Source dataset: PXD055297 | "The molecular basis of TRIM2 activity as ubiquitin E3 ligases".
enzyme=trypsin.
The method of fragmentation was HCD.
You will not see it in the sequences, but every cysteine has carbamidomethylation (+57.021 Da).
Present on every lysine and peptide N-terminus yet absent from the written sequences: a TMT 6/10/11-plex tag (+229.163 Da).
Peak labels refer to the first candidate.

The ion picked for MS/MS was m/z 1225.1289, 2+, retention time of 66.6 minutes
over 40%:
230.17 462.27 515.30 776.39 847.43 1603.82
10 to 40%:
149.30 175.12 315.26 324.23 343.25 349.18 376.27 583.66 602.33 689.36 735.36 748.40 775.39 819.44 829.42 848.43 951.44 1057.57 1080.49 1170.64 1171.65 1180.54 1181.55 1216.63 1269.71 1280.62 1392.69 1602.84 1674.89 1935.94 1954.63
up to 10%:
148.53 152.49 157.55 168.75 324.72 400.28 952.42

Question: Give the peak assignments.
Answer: 175.12 (y1), 230.17 (whole tag), 315.26 (a1), 324.23 (int(PLL)), 343.25 (b1), 349.18 (y3), 400.28 (b2), 462.27 (y4), 515.30 (b3), 602.33 (b4), 689.36 (b5), 735.36 (y7), 748.40 (a6), 776.39 (b6), 819.44 (a7), 829.42 (b7-H2O), 847.43 (b7), 951.44 (y9), 1057.57 (b9), 1170.64 (b10), 1171.65 (b10 13C), 1180.54 (y11), 1181.55 (y11 13C), 1216.63 (prec-NH3^2), 1269.71 (b11), 1392.69 (y13), 1602.84 (y15)

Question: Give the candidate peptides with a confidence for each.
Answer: LGDSSSAPLLVTQSEGTDLSSR
ID confidence: confident

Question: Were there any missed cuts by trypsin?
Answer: Missed sites: 0.

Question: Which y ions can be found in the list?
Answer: y1, y3, y4, y7, y9, y11, y13 and y15.

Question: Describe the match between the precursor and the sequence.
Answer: Calc. m/z 1225.1346, error -4.7 ppm.

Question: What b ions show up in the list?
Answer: b1, b2, b3, b4, b5, b6, b7, b9, b10 and b11.